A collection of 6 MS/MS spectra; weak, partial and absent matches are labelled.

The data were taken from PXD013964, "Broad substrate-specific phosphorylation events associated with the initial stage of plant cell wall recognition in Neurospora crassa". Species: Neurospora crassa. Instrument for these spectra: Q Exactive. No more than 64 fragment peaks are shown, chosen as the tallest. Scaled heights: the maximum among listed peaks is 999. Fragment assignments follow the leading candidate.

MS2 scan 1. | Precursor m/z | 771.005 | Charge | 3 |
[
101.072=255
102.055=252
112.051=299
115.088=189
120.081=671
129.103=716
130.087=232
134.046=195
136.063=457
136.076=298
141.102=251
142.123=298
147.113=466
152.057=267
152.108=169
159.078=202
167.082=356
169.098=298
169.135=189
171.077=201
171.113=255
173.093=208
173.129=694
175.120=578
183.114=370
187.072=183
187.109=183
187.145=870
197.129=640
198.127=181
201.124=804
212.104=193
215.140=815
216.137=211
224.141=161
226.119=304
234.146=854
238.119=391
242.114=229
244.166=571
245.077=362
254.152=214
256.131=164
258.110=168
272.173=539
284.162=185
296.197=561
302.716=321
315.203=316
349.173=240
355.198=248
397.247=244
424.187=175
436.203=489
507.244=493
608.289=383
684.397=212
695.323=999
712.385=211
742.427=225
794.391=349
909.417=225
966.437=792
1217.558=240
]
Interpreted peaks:
- y1 +K, 147.113
- y2 +S, 234.146
- y3 +D, 349.173
- y4 +S, 436.203
- y5 +A, 507.244
- y6 +T, 608.289
- y7 +S, 695.323
- y8 +V, 794.391
- y9 +D, 909.417
- y10 +G, 966.437
- b2 +LT, 215.140
- y1-18, 129.103
- y1-17, 130.087
- y2-18, 216.137
- b2-18, 197.129
- b3-18, 296.197
- b4-18, 397.247
- b7-98, 712.385
- a2, 187.145
Assignment: LTVTLDS[+79.9663]PATS[+79.9663]VGDVSTASDSK, weak, 45% or LTVTLDS[+79.9663]PAT[+79.9663]SVGDVSTASDSK, very weak, 35% or LTVTLDSPAT[+79.9663]S[+79.9663]VGDVSTASDSK, very weak, 5%
The site of the modification is ambiguous.

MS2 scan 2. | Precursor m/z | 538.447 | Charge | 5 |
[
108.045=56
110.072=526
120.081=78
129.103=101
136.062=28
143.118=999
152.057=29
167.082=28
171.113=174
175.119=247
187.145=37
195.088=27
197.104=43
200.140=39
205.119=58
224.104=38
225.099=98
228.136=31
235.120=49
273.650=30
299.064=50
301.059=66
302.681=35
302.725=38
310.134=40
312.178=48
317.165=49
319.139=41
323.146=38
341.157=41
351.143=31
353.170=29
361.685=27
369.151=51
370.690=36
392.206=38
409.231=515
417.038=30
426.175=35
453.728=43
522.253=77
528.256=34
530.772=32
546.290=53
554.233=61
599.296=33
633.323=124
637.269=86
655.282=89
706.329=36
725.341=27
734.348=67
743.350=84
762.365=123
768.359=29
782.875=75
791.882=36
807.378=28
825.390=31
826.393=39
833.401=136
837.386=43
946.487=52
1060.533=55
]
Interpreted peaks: no assignments
Assignment: not identified

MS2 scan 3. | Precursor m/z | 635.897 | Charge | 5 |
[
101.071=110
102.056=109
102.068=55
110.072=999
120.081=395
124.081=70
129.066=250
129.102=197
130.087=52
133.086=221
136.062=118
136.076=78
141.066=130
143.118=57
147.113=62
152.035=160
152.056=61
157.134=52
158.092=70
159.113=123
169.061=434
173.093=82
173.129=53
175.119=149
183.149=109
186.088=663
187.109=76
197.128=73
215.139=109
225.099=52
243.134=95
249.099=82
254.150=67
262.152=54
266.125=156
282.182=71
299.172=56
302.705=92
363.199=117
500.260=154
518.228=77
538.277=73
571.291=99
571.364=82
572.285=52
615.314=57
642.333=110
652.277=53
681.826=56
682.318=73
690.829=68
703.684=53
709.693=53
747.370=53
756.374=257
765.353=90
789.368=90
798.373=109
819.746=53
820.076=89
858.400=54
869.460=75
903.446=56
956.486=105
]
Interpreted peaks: no assignments
Assignment: no confident match

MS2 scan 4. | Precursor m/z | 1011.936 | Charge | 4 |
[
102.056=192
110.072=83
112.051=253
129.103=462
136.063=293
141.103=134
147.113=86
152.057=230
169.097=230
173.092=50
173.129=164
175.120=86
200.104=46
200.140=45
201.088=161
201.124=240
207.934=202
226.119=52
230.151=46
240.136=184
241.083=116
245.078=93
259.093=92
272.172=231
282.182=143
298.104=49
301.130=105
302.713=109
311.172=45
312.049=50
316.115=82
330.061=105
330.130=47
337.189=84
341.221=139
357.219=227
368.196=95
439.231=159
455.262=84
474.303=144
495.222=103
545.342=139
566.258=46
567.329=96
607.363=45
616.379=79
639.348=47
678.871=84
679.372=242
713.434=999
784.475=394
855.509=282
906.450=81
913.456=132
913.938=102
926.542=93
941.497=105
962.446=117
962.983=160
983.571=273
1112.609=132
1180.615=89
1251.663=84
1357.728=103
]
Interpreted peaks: no assignments
Assignment: no confident match

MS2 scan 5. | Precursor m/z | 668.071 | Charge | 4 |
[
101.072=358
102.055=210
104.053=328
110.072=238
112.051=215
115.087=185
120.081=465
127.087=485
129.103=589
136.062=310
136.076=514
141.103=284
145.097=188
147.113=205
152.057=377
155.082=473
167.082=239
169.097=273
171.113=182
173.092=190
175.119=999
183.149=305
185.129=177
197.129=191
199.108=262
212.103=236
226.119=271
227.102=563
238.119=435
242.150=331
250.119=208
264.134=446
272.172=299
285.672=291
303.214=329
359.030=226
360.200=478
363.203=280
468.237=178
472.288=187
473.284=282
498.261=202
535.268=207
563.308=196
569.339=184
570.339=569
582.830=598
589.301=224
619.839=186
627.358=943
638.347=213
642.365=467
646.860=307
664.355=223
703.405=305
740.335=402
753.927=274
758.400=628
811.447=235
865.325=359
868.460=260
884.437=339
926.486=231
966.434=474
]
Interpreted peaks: no assignments
Assignment: unidentified

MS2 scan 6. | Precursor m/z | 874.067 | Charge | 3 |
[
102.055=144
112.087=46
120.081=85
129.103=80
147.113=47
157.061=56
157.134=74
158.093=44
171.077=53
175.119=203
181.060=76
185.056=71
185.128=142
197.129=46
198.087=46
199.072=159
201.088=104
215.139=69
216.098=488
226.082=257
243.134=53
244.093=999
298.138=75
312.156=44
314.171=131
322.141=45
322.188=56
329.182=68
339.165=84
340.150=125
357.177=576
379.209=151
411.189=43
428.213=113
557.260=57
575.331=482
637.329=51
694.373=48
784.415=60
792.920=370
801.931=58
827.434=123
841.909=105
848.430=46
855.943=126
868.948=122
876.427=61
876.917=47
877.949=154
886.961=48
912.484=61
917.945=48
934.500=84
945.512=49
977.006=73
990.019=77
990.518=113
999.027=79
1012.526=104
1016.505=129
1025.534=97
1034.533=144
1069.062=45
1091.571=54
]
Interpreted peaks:
- y1 +R, 175.119
- y2 +F, 322.188
- y3 +G, 379.209
- y5 +PV, 575.331
- y15^2, 841.909
- b2 +NE, 244.093
- b3 +L, 357.177
- b4 +A, 428.213
- b5 +E, 557.260
- y1-17, 158.093
- y10-98, 1016.505
- y12-98^2, 637.329
- y15-98^2, 792.920
- y16-98^2, 876.427
- b2-18, 226.082
- b3-18, 339.165
- b3-17, 340.150
- b4-17, 411.189
- a2, 216.098
- a3, 329.182
- internal LA-28, 157.134
- internal LA, 185.128
- internal PV, 197.129
- internal AE, 201.088
- internal LT, 215.139
- internal EL, 243.134
- internal ELA, 314.171
- imm. E, 102.055
- imm. R-17, 112.087
- imm. F, 120.081
- y16-98^2 isotope, 876.917
Assignment: NELAELTS[+79.9663]PTLTRPGSMS[+79.9663]PVGFR, moderate, 70% or NELAELTS[+79.9663]PTLTRPGS[+79.9663]MSPVGFR, very weak, 15% or NELAELTS[+79.9663]PTLT[+79.9663]RPGSMSPVGFR, very weak, 10%
The site of the modification is ambiguous.